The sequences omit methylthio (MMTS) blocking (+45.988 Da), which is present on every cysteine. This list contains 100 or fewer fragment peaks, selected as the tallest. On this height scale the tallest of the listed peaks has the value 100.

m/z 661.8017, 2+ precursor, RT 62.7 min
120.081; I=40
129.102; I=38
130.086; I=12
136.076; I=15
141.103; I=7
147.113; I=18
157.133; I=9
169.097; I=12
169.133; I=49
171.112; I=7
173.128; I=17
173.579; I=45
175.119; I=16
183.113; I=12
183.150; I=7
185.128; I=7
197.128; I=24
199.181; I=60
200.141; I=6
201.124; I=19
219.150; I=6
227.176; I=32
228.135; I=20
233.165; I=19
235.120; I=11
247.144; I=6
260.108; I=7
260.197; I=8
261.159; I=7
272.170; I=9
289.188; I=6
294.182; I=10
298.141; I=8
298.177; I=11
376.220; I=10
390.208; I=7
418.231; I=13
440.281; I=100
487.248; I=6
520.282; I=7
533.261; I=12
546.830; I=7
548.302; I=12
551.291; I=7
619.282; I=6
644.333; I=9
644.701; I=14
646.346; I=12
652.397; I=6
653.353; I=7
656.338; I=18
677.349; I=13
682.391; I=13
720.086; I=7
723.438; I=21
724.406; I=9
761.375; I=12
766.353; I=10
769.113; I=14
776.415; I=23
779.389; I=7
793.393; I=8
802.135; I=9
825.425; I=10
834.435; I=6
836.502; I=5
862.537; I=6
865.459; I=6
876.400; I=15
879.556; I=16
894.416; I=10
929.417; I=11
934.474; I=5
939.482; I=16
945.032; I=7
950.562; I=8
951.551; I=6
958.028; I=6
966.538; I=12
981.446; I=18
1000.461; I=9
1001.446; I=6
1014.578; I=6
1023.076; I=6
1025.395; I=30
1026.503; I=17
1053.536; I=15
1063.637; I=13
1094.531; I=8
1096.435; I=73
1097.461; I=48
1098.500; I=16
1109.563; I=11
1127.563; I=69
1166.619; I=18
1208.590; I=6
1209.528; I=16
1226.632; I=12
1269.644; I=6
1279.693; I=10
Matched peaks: 147.113 -> y1 | 289.188 -> y3 | 418.231 -> y4 | 533.261 -> y5 | 646.346 -> y6 | 761.375 -> y7 | 876.400 -> y8 | 1025.395 -> y9 | 1096.435 -> y10 | 1209.528 -> y11 | 227.176 -> b2 | 129.102 -> y1-H2O | 130.086 -> y1-NH3 | 200.141 -> y2-H2O | 201.124 -> y2-NH3 | 199.181 -> a2
Hits:
* ILACDDLDEAAK, 0.99
Mods: only the fixed ones
Molecular formula: C54H91N13O21S2
Calculated mass: 1321.5894 Da
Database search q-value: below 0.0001
Residues the ladder does not order: none
Looks chimeric with: TVTNAVVTVPAYFNDSQR/3 at m/z 661.34, with 175.119 -> y1 | 619.282 -> y5 | 766.353 -> y6 | 929.417 -> y7 | 1000.461 -> y8

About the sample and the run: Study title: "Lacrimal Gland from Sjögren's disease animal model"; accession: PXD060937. The sample originates from Mus musculus. Sample conditions: material: lacrimal gland; strain: BALB/c; health: healthy control; time: 38 weeks of age; extract: urea lysate, S-Trap tryptic digest. The peptides result from digestion with trypsin. The instrument in this experiment was Orbitrap Fusion ETD; ions were fragmented by HCD.